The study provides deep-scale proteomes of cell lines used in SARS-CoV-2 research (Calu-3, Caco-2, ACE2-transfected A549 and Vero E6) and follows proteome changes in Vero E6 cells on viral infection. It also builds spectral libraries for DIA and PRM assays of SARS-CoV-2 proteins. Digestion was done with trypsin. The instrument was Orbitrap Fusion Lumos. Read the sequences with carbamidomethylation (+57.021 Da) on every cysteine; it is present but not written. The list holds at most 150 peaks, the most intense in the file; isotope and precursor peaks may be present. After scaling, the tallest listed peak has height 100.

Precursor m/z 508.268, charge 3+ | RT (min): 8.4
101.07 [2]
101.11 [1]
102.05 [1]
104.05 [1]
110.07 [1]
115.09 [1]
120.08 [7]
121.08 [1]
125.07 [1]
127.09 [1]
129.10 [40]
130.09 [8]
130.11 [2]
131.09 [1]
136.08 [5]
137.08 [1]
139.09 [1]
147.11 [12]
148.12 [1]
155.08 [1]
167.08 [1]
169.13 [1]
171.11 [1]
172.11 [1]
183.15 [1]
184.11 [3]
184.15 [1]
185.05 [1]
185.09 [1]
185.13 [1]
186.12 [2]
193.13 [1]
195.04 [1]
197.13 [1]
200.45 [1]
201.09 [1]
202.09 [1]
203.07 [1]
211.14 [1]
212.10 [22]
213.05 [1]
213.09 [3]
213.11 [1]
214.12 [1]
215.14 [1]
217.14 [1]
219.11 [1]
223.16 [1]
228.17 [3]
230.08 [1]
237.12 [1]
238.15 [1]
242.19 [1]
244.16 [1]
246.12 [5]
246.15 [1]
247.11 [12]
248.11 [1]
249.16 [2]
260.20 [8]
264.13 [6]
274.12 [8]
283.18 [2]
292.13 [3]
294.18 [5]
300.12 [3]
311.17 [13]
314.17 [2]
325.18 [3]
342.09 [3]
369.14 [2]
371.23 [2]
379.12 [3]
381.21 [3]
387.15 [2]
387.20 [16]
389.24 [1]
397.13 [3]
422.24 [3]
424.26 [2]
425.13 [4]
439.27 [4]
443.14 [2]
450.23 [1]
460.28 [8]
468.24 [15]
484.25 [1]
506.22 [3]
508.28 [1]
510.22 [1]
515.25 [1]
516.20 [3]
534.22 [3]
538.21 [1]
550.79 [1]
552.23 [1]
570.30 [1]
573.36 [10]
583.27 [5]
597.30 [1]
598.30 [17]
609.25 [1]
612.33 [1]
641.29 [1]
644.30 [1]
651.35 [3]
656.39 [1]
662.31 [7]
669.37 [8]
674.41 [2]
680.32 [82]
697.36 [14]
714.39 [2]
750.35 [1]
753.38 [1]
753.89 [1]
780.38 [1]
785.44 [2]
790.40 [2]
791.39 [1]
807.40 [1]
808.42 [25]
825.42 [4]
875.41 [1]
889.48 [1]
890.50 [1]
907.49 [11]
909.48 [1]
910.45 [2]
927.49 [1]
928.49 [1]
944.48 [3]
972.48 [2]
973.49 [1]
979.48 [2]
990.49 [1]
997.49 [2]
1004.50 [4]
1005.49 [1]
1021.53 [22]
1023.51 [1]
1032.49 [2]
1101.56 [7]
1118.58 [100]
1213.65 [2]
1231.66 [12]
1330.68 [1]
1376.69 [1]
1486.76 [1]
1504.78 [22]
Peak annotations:
mz,ion
147.11,y1
294.18,y2
381.21,y3
468.24,y4
583.27,y5
680.32,y6
808.42,y7
907.49,y8
1021.53,y9
1118.58,y10
1231.66,y11
292.13,b2
422.24,b7^2+
1376.69,b12
129.10,y1-18
130.09,y1-17
450.23,y4-18
662.31,y6-18
790.40,y7-18
791.39,y7-17
889.48,y8-18
1004.50,y9-17
1101.56,y10-17
550.79,y10-18^2+
1213.65,y11-18
274.12,b2-18
387.20,b3-18
484.25,b4-18
598.30,b5-18
697.36,b6-18
101.07,a1
264.13,a2
183.15,LP-28 internal
184.11,PN-28 internal
185.05,DS-18 internal
185.09,PD-28 internal
186.12,NV-28 internal
203.07,DS internal
211.14,LP internal
212.10,PN internal
213.09,PD internal
214.12,NV internal
228.17,VK internal
300.12,PDS internal
311.17,PNV internal
387.15,PDSS internal
424.26,LPNV internal
439.27,PNVK internal
534.22,PDSSF internal
651.35,PNVKPD internal
101.11,imm. K
120.08,imm. F
136.08,imm. Y
121.08,imm. F M+1
130.11,y1-18 M+1
131.09,y1-17 M+1
137.08,imm. Y M+1
148.12,y1 M+1
184.15,LP-28 internal M+1
213.11,PN internal M+1
Best candidate: QYLPNVKPDSSFK
Estimated confidence: almost certain
Modifications: none | Calculated monoisotopic mass: 1521.7827 Da | Measured neutral mass: 1521.782 Da | Stretches of unproven order: Q1-Y2